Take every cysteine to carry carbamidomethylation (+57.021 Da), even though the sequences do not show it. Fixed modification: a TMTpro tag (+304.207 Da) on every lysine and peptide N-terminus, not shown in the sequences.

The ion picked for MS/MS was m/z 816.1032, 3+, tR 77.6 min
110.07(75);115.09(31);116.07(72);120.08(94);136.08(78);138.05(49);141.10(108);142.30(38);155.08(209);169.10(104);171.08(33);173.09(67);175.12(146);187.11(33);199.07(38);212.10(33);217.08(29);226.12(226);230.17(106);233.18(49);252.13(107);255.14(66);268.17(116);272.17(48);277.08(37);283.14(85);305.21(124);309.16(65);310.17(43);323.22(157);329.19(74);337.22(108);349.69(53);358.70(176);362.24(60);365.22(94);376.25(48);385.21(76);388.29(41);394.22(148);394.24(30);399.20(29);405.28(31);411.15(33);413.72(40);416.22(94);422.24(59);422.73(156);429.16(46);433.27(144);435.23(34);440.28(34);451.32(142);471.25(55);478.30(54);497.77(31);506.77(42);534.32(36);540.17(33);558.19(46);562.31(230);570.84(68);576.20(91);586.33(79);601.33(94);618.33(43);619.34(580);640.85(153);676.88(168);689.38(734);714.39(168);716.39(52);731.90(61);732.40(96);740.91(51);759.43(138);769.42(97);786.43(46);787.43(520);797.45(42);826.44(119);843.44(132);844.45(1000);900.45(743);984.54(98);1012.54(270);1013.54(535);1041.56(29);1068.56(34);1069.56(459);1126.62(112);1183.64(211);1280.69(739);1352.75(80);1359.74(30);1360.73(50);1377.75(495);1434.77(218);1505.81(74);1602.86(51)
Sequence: GAQ(+0.98)GPAGPAGPPGLIGEQGISGPR, high
Modified residues: deamidation on Q3 | Chemical formula: C100[13C]7H173N29[15N]2O34 | Calculated mass: 2445.2937 Da | Precursor mass error: -2.4 ppm | Matched intensity: 76% | Bond coverage: 22 of 23 | Measured neutral mass: 2445.288 Da
Peak assignments: {"y1": 175.12, "y2": 272.17, "y3": 329.19, "y4": 416.22, "y6": 586.33, "y7": 714.39, "y8": 843.44, "y9": 900.45, "y10": 1013.54, "y11": 1126.62, "y12": 1183.64, "y13": 1280.69, "y13++": 640.85, "y14": 1377.75, "y14++": 689.38, "y15": 1434.77, "y16": 1505.81, "y17": 1602.86, "b1": 362.24, "b2": 433.27, "b3": 562.31, "b4": 619.34, "b5": 716.39, "b6": 787.43, "b7": 844.45, "b9": 1012.54, "b10": 1069.56, "y2-NH3": 255.14, "y4-NH3": 399.20, "y14-H2O": 1359.74, "y14-NH3": 1360.73, "b4-H2O": 601.33, "b6-H2O": 769.42, "b7-H2O": 826.44, "a2": 405.28, "a3": 534.32, "a6": 759.43, "a9": 984.54, "a10": 1041.56, "int. PA-CO": 141.10, "int. GP": 155.08, "int. PA": 169.10, "int. GPA": 226.12, "int. GPP": 252.13, "int. PGL": 268.17, "int. GPAG": 283.14, "int. GPPG": 309.16, "int. PPGL": 365.22, "int. PPGLI": 478.30, "cleaved tag": 305.21}

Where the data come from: Source organism: Homo sapiens. The enzyme used for digestion was trypsin. Data were collected with HCD fragmentation on Orbitrap Exploris 480.